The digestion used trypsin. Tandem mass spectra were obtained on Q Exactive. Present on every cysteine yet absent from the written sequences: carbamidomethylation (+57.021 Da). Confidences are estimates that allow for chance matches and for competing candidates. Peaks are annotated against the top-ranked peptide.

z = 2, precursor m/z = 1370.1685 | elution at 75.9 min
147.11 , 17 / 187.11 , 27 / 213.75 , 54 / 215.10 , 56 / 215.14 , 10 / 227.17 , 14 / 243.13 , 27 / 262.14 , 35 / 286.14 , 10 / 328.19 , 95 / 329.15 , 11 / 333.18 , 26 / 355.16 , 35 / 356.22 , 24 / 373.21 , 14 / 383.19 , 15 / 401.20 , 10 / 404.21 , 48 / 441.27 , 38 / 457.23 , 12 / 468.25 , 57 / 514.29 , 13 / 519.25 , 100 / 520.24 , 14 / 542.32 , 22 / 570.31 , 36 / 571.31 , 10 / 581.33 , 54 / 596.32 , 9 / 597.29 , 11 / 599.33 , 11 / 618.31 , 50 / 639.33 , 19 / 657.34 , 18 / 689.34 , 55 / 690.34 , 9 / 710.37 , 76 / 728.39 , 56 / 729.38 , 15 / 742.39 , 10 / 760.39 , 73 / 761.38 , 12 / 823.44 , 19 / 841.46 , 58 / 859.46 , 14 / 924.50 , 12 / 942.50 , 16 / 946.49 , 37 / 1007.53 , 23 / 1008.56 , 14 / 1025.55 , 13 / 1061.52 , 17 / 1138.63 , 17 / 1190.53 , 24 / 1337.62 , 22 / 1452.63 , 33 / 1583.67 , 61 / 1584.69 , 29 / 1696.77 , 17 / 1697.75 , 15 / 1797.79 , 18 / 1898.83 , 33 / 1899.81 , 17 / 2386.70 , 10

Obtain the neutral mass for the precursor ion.
Subtract 1.00728 from the m/z and multiply the result by 2: 2738.322 Da.

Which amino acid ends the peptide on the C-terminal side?
Lysine (K).

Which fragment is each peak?
m/z 147.11: y1 +K
m/z 262.14: y2 +D
m/z 333.18: y3 +A
m/z 404.21: y4 +A
m/z 519.25: y5 +D
m/z 618.31: y6 +V
m/z 689.34: y7 +A
m/z 760.39: y8 +A
m/z 859.46: y9 +V
m/z 946.49: y10 +S
m/z 1061.52: y11 +D
m/z 1190.53: y12 +E
m/z 1337.62: y13 +F
m/z 1452.63: y14 +D
m/z 1583.67: y15 +M
m/z 1696.77: y16 +I
m/z 1797.79: y17 +T
m/z 1898.83: y18 +T
m/z 215.10: b2 +DV
m/z 328.19: b3 +I
m/z 441.27: b4 +L
m/z 570.31: b5 +E
m/z 657.34: b6 +S
m/z 728.39: b7 +A
m/z 841.46: b8 +I
m/z 942.50: b9 +T
m/z 639.33: b6-H2O
m/z 710.37: b7-H2O
m/z 924.50: b9-H2O
m/z 1025.55: b10-H2O
m/z 1138.63: b11-H2O
m/z 187.11: a2
m/z 542.32: a5
m/z 215.14: internal IT
m/z 227.17: internal IL
m/z 243.13: internal LE
m/z 356.22: internal ILE
m/z 373.21: internal SAIT
m/z 401.20: internal LESA

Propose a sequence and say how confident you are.
#1 DVILESAITTIMDFEDSVAAVDAADK (99%)

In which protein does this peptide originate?
Malate synthase G (glcB, P9WK17), residues 259 to 284.

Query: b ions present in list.
b2, b3, b4, b5, b6, b7, b8 and b9.

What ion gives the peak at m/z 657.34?
The m/z 657.34 peak is b6, meaning the first 6 residues (DVILES), charge 1+.